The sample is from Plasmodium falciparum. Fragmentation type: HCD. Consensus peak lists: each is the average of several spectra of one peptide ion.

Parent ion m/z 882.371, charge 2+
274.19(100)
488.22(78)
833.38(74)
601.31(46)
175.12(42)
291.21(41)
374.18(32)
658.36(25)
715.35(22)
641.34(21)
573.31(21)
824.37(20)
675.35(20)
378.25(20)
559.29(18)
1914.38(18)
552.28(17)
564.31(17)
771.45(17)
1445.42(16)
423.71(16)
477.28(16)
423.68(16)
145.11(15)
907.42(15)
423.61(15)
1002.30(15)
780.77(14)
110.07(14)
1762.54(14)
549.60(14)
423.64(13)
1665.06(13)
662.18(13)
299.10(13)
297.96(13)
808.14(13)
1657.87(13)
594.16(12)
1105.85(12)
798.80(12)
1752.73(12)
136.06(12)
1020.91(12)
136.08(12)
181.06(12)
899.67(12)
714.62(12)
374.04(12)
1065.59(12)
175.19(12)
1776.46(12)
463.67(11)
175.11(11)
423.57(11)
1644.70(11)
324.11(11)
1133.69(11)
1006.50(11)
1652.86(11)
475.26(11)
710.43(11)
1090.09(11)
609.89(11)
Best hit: [iTRAQ4plex]-NDNINS[Phospho]SNEYDVR
Est. probability: 0.55
Not ruled out: [iTRAQ4plex]-NDNINSS[Phospho]NEYDVR (confidence 0.45)
Same sequence; the site is what is uncertain.
Fragment assignments for the first candidate: {"274.19": "y2", "488.22": "b3", "833.38": "precursor-H3PO4++", "601.31": "b4", "175.12": "y1", "374.18": "b2", "715.35": "b5", "573.31": "a4", "552.28": "y4", "145.11": "whole tag", "136.08": "Y immonium"}